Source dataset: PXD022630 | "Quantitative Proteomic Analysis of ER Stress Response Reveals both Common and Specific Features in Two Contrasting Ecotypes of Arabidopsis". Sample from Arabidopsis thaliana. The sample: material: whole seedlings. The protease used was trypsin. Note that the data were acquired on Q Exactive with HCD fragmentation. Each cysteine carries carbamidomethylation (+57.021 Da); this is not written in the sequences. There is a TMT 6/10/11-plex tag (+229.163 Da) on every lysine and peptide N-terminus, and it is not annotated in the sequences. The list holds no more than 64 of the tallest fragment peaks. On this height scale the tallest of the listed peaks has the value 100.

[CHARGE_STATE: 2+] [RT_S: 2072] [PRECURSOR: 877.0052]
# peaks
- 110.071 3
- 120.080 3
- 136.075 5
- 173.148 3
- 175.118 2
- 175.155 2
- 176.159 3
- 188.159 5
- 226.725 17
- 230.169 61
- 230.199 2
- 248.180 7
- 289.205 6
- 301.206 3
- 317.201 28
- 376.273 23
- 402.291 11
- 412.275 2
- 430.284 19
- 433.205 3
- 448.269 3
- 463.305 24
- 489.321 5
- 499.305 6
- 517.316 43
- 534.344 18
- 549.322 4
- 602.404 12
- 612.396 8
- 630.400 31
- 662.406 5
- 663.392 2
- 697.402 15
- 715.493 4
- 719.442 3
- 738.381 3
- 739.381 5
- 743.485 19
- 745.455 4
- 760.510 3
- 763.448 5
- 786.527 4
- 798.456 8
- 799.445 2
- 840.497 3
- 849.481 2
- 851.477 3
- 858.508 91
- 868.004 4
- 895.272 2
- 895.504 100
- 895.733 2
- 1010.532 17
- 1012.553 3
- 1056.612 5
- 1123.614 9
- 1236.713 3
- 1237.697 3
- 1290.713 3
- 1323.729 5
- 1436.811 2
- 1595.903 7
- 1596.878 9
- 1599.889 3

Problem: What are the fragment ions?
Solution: 376.273 -> y(1)+; 463.305 -> y(2)+; 534.344 -> y(3)+; 697.402 -> y(4)+; 798.456 -> y(5)+; 895.504 -> y(6)+; 1010.532 -> y(7)+; 1123.614 -> y(8)+; 1323.729 -> y(10)+; 1436.811 -> y(11)+; 317.201 -> b(1)+; 430.284 -> b(2)+; 517.316 -> b(3)+; 630.400 -> b(4)+; 743.485 -> b(5)+; 858.508 -> b(6)+; 1056.612 -> b(8)+; 1290.713 -> b(10)+; 412.275 -> b(2)-H2O+; 499.305 -> b(3)-H2O+; 840.497 -> b(6)-H2O+; 289.205 -> a(1)+; 402.291 -> a(2)+; 489.321 -> a(3)+; 602.404 -> a(4)+; 715.493 -> a(5)+; 868.004 -> p-H2O++; 433.205 -> int PTYA; 136.075 -> Imm-Y; 230.169 -> intact tag

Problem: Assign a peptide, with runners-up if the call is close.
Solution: SLSLLDPTYASK - 99%

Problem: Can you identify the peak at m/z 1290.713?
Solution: The peak at m/z 1290.713 is b(10)+: the first 10 residues (SLSLLDPTYA), charge 1+.

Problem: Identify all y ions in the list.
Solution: y1, y2, y3, y4, y5, y6, y7, y8, y10 and y11.

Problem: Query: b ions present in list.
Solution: b1, b2, b3, b4, b5, b6, b8 and b10.

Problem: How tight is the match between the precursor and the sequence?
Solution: m/z (calc) = 877.0110; error = -6.6 ppm.